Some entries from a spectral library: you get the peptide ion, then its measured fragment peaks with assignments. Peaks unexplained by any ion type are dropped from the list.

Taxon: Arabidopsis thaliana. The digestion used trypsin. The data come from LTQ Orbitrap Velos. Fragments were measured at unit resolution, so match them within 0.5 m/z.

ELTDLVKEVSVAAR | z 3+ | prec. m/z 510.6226
158.1/0.09 y1-NH3
215.1/0.11 a2
228.1/0.06 y2-H2O
229.2/0.09 y2-NH3
243.2/0.07 b2
246.2/0.11 y2
252.1/0.19 y5 2+
300.1/0.20 y3-NH3
317.2/0.78 y3
416.3/0.64 y4
479.7/1.00 y9 2+
549.0/0.38 b10-H2O 2+
594.1/0.42 y11 2+
598.3/0.22 b11-H2O 2+
602.3/0.27 y6
642.8/0.19 b12 2+
644.8/0.31 y12 2+
653.4/0.31 b6-H2O
654.4/0.14 b6-H2O iso1
731.4/0.20 y7
928.6/0.08 b8
1009.6/0.16 b9-H2O
How sure: confident